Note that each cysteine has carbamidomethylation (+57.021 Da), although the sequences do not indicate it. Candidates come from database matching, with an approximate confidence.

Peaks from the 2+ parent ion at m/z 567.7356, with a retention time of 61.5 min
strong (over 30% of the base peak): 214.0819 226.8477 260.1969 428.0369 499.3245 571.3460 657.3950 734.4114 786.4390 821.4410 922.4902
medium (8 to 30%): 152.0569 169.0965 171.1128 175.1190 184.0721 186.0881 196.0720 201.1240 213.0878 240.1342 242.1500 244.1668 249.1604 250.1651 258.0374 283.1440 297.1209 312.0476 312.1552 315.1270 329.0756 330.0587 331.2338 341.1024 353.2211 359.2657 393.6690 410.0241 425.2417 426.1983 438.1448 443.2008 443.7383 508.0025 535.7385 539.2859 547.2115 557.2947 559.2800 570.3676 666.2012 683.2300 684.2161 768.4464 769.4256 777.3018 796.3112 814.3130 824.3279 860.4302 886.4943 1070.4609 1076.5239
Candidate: YFNMMDEGK, 0.60 or anything else, 0.40
Assigned peaks:
| m/z | ion |
|---|---|
| 283.1440 | a2 |
| 824.3279 | y7 |

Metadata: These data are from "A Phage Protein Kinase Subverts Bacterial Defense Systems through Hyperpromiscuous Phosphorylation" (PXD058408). Sample origin: Escherichia coli. Sample details: material: cells. The enzyme used for digestion was trypsin. Precursor fragmentation: HCD.